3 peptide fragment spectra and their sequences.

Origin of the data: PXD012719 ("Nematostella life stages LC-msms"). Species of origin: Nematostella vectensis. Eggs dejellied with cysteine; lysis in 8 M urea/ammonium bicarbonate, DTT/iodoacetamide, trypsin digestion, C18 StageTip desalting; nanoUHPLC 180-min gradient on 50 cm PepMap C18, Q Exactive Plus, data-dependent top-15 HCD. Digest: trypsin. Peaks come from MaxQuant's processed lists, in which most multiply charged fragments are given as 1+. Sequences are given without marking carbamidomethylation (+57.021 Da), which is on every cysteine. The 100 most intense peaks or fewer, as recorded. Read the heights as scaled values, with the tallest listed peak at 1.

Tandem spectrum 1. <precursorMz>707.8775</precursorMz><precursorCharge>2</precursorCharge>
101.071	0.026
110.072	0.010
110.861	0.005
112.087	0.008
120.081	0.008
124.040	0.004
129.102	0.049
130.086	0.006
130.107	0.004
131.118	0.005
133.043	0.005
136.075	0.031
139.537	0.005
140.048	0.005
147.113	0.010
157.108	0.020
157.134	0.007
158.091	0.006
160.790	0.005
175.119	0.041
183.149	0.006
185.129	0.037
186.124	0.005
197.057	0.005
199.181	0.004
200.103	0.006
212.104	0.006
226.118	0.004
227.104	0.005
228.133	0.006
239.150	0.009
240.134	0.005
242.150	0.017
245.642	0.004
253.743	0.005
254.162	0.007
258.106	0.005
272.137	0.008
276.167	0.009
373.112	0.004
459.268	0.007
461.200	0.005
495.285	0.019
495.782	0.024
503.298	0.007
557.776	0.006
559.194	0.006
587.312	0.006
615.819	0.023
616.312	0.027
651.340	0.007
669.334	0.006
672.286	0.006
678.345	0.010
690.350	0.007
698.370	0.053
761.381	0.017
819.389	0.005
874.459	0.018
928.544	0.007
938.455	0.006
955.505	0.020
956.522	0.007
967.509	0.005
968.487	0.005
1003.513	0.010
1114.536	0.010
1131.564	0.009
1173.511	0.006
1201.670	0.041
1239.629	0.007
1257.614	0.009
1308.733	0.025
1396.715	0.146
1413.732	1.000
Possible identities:
- IAVQELEEAREK [probable]
Residues the ladder does not order: A9-E11
Fragment annotation: immonium Q = 101.07 | immonium R-NH3 = 112.09 | y1-H2O = 129.10 | y1-NH3 = 130.09 | y1-H2O iso1 = 130.11 | y1 = 147.11 | a2 = 157.13 | b2 = 185.13 | y4 = 503.30 | y9-NH3²⁺ = 557.78 | y10²⁺ = 615.82 | y11²⁺ = 651.34 | y6 = 761.38 | y7 = 874.46 | y8 = 1003.51 | y9-NH3 = 1114.54 | y9 = 1131.56

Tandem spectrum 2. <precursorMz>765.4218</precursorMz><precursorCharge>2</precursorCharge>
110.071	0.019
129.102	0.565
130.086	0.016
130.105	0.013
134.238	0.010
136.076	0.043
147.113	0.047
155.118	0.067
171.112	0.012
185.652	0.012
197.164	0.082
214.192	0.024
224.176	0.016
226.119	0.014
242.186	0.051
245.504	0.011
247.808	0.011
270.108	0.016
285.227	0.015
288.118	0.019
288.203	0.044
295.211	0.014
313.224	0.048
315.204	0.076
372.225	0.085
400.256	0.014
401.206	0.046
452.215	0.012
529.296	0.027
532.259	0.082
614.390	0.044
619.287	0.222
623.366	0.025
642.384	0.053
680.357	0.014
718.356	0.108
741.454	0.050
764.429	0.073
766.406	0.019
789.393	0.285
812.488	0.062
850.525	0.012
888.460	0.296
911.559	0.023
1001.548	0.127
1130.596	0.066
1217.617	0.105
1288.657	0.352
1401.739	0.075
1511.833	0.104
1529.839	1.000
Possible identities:
- KIASEIVAVSCGPAK [confident]
Protein: Electron transfer flavoprotein subunit beta (NEMVEDRAFT_v1g192806, A7SRQ1); Organism: Nematostella vectensis; Residues the ladder does not order: P13-A14
Fragment annotation: y1-H2O = 129.10 | y1-NH3 = 130.09 | y1-H2O iso1 = 130.11 | y1 = 147.11 | int VA = 171.11 | a2 = 214.19 | b2-H2O = 224.18 | int GPA = 226.12 | b2 = 242.19 | int ASE-H2O = 270.11 | a3 = 285.23 | int ASE = 288.12 | b3-H2O = 295.21 | b3 = 313.22 | y3 = 315.20 | y4 = 372.23 | b4 = 400.26 | int IASE = 401.21 | b5 = 529.30 | y5 = 532.26 | a6 = 614.39 | y6 = 619.29 | b6 = 642.38 | y7 = 718.36 | b7 = 741.45 | y8 = 789.39 | b8 = 812.49 | y9 = 888.46 | b9 = 911.56 | y10 = 1001.55 | y11 = 1130.60 | y12 = 1217.62 | y13 = 1288.66 | y14 = 1401.74 | precursor = 1529.84

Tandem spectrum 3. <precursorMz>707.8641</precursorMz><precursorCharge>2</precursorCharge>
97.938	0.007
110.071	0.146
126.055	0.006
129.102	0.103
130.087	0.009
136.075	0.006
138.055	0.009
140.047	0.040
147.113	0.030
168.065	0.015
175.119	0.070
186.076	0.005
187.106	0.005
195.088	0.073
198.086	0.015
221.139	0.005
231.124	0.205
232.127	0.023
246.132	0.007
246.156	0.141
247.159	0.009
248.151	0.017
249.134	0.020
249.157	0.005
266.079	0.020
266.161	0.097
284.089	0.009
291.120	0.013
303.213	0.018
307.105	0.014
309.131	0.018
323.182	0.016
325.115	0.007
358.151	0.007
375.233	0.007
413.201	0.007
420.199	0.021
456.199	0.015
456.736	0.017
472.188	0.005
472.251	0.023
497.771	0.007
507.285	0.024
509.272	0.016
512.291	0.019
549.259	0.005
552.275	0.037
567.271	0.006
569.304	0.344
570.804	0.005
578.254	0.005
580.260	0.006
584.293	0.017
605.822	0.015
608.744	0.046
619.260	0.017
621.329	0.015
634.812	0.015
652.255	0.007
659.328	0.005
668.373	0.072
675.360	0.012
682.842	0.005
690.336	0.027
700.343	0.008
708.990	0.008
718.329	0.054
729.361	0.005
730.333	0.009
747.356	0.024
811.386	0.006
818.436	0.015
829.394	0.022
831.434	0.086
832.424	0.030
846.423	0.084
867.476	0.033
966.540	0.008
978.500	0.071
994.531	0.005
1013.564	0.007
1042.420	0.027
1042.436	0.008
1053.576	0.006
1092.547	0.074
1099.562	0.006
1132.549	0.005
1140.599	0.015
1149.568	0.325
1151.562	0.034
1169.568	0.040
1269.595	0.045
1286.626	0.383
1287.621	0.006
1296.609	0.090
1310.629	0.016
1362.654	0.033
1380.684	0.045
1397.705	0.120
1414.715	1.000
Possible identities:
- KHGNFYVPPEAR [confident]
Protein: Large ribosomal subunit protein uL30 (NEMVEDRAFT_v1g245394, A7SHY5); Organism: Nematostella vectensis; Residues the ladder does not order: P9-E10
Fragment annotation: immonium H = 110.07 | immonium Y = 136.08 | y1 = 175.12 | int HG = 195.09 | y2 = 246.16 | y2 iso1 = 247.16 | b2-H2O = 248.15 | b2-NH3 = 249.13 | b2 = 266.16 | int HGN = 309.13 | b3 = 323.18 | b4-NH3 = 420.20 | int HGNF = 456.20 | y4 = 472.25 | y5-NH3 = 552.28 | b5-NH3 = 567.27 | y5 = 569.30 | b5 = 584.29 | y11-H2O²⁺ = 634.81 | y6 = 668.37 | b6-NH3 = 730.33 | b6 = 747.36 | a7 = 818.44 | b7-NH3 = 829.39 | y7 = 831.43 | b7 = 846.42 | y8 = 978.50 | y9 = 1092.55 | y10-NH3 = 1132.55 | y10 = 1149.57 | b10-H2O = 1151.56 | b10 = 1169.57 | y11-NH3 = 1269.60 | y11 = 1286.63 | y11 iso1 = 1287.62 | precursor = 1414.72